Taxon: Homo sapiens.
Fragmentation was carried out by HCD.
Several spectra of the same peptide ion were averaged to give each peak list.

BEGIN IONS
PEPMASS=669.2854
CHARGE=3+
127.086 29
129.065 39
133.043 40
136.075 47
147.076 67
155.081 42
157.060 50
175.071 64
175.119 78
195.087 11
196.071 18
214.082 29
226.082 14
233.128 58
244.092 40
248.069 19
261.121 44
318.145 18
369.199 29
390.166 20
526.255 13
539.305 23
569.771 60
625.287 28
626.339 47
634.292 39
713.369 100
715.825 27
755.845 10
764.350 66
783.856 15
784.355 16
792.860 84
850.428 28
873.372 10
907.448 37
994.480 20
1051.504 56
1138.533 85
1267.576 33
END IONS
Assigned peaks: int GP-CO (127.086), C(cam) immonium (133.043), Y immonium (136.075), a2 (147.076), int GP (155.081), b2-H2O (157.060), b2 (175.071), y1 (175.119), int GH (195.087), int PY-CO (233.128), b3-H2O (244.092), int SC(cam) (248.069), int PY (261.121), int GPY (318.145), y3 (369.199), int PYE (390.166), y11^2+ (526.255), y5 (539.305), y12^2+ (569.771), y13-H2O^2+ (625.287), y6 (626.339), y13^2+ (634.292), y7 (713.369), y14^2+ (715.825), y15^2+ (764.350), y16-H2O^2+ (783.856), y16-NH3^2+ (784.355), y16^2+ (792.860), y8 (850.428), y9 (907.448), y10 (994.480), y11 (1051.504), y12 (1138.533), y13 (1267.576)
Putative IDs:
  SSSC(cam)GPYESGSGHSSGLGHR (confidence 0.99)
Chemical formula: C79H120N28O32S; Theoretical neutral mass: 2004.8344 Da; Intensity explained: 92%